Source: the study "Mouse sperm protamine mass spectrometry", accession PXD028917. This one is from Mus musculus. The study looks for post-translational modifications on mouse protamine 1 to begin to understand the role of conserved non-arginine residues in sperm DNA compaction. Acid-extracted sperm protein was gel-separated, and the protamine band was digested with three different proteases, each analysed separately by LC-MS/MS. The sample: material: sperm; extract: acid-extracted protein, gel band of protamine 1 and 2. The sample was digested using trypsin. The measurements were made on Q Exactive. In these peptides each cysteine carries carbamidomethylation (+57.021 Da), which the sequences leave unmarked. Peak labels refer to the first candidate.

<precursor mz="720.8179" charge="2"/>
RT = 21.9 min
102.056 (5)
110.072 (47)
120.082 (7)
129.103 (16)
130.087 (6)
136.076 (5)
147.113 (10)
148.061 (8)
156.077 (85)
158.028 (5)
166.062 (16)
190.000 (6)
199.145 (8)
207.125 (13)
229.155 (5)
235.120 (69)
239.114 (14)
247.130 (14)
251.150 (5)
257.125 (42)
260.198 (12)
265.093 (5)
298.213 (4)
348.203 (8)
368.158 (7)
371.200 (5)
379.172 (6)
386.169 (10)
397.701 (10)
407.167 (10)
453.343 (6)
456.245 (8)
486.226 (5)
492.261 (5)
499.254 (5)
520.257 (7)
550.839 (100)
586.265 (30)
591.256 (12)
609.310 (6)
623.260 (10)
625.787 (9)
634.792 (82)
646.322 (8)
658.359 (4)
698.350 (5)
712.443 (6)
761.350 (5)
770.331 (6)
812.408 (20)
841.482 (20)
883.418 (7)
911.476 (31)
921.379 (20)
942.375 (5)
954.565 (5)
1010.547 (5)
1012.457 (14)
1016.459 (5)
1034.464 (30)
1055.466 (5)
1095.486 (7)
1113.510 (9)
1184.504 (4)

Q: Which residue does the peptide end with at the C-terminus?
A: Histidine [H].

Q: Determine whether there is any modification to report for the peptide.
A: No modifications to list.

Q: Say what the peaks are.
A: y1 = 156.077; y2 = 257.125; y3 = 386.169; y4 = 499.254; y5 = 646.322; y6 = 761.350; y7 = 921.379; y8 = 1034.464; y9²⁺ = 586.265; y10²⁺ = 634.792; b4 = 407.167; b5 = 520.257; b8 = 942.375; b9 = 1055.466; b10 = 1184.504; y2-H2O = 239.114; y3-H2O = 368.158; y8-H2O = 1016.459; y10-H2O²⁺ = 625.787; a4 = 379.172; a5 = 492.261; internal PH-CO = 207.125; internal PH = 235.120; internal HL = 251.150; internal PHL = 348.203; internal PHLCD = 623.260; internal PHLCDF = 770.331; imm. E = 102.056; imm. H = 110.072; imm. F = 120.082

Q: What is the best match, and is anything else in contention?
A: GDPHLCDFLETH - 99%